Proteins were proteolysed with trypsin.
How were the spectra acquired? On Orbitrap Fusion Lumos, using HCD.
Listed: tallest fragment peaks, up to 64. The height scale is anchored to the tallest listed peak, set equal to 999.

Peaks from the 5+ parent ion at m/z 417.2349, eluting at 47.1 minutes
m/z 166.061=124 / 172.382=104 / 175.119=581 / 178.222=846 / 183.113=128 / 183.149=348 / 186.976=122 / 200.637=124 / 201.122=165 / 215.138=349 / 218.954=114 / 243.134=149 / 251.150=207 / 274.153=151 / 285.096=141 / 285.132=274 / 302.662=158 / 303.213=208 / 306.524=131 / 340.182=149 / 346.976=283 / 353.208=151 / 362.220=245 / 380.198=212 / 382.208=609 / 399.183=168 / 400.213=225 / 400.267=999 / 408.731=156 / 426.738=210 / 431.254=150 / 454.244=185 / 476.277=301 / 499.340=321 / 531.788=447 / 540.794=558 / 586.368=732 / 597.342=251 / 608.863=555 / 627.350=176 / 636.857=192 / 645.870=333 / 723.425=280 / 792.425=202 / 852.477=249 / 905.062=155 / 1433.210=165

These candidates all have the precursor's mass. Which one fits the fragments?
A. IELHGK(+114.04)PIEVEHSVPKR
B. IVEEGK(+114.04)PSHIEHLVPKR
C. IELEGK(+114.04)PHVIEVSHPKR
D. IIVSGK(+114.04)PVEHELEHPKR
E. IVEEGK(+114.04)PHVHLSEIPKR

Choose A, IELHGK(+114.04)PIEVEHSVPKR.

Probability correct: 0.99
Fragment matches: 175.119 is y1, 200.637 is y3 2+, 215.138 is a2, 243.134 is b2, 251.150 is internal LH, 303.213 is y2, 353.208 is y6-H2O 2+, 362.220 is y6 2+, 400.267 is y3, 426.738 is y7 2+, 476.277 is y8 2+, 499.340 is y4, 531.788 is y9-H2O 2+, 540.794 is y9 2+, 586.368 is y5, 597.342 is y10 2+, 636.857 is y11-H2O 2+, 645.870 is y11 2+, 723.425 is y6, 792.425 is b6, 852.477 is y7